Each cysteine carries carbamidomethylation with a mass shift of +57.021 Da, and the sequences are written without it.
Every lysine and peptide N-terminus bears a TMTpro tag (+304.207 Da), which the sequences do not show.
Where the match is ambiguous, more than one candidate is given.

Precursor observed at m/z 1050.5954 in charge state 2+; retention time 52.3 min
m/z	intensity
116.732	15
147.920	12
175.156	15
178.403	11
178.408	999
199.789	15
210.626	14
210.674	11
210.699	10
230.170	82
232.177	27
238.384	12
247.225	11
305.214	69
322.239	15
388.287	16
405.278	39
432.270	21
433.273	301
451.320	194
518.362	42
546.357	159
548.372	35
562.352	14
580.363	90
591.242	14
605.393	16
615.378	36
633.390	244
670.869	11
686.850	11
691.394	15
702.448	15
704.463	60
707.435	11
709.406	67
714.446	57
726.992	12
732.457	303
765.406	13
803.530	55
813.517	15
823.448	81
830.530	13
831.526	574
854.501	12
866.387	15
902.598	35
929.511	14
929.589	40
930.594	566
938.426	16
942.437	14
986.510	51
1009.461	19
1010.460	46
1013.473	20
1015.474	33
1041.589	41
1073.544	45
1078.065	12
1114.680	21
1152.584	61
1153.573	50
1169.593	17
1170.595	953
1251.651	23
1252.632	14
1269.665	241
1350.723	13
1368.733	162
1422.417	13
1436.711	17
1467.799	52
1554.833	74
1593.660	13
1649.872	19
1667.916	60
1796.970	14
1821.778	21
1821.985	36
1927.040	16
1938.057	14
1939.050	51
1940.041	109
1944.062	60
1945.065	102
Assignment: QLSVVVPSYNEEK (confident, 99%)
Intensity explained: 70% | Bond coverage: 12 of 12 | Protein: Dolichyl-phosphate beta-glucosyltransferase (ALG5, Q9Y673) | Location: 66-78 | Order taken from the database: none
Marked peaks:
451.320	y1 +K
580.363	y2 +E
709.406	y3 +E
823.448	y4 +N
986.510	y5 +Y
1073.544	y6 +S
1170.595	y7 +P
1269.665	y8 +V
1368.733	y9 +V
1467.799	y10 +V
1554.833	y11 +S
1667.916	y12 +L
433.273	b1 +Q
546.357	b2 +L
633.390	b3 +S
732.457	b4 +V
831.526	b5 +V
930.594	b6 +V
1114.680	b8 +PS
1649.872	b12
562.352	y2-H2O
691.394	y3-H2O
1152.584	y7-H2O
1153.573	y7-NH3
1251.651	y8-H2O
1252.632	y8-NH3
1350.723	y9-H2O
615.378	b3-H2O
714.446	b4-H2O
813.517	b5-H2O
405.278	a1
518.362	a2
605.393	a3
704.463	a4
803.530	a5
902.598	a6
1041.589	prec-H2O++
591.242	int. PSYNE
305.214	tag ion

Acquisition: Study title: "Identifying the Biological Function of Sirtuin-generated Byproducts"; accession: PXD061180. Taxon: Homo sapiens. Sample conditions: strain: HCT116; material: cell lysate; extract: soluble fraction after 48-58 °C heat gradient; multiplexed treatments: water control, O-acetyl-ADP-ribose, ADP-ribose, nicotinamide, NAD, AMP (1 mM each). The protease here was trypsin. Instrument used: Orbitrap Fusion Lumos. Fragmentation used: HCD.